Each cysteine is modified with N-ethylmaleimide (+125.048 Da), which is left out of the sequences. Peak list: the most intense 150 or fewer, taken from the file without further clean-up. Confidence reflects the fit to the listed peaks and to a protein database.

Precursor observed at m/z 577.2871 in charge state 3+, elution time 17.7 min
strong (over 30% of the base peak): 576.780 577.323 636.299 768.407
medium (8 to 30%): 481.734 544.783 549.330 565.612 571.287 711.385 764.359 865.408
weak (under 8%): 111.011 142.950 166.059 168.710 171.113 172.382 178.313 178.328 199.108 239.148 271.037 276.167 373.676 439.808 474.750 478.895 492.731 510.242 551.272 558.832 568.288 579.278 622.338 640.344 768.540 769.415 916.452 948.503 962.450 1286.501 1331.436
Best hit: VRPDATAGPTQGSSETR
Match probability: 0.99
Mods: none
Elemental formula: C69H116N24O28
Calculated monoisotopic mass: 1728.8391 Da
Share of listed intensity explained: 45%
Cleavages seen: 8 of 16
From protein: Zn(2)-C6 fungal-type domain-containing protein (AAT19DRAFT_13257, A0A2T0AE02)
Protein positions: 592-608
Observed mass: 1728.839 Da
Identified fragments:
171.113	internal-PT-CO
199.108	internal-PT
239.148	b2-NH3
276.167	y2
373.676	y7-H2O 2+
474.750	b10-H2O 2+
481.734	y9 2+
510.242	y10 2+
571.287	precursor-H2O 3+
579.278	y5
622.338	b6-H2O
636.299	y6
640.344	b6
711.385	b7
764.359	y7
768.407	b8
769.415	b8 isotope
865.408	y8
948.503	b10-H2O
962.450	y9

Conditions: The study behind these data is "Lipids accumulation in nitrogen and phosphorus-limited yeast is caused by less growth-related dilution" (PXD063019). Species in the dataset: Yarrowia lipolytica and Rhodotorula toruloides. Experimental condition: strain: IFO0880; material: cells; method: label-free data-dependent acquisition, Orbitrap Fusion Lumos. The proteins had been digested by trypsin. For these spectra the fragmentation method was HCD.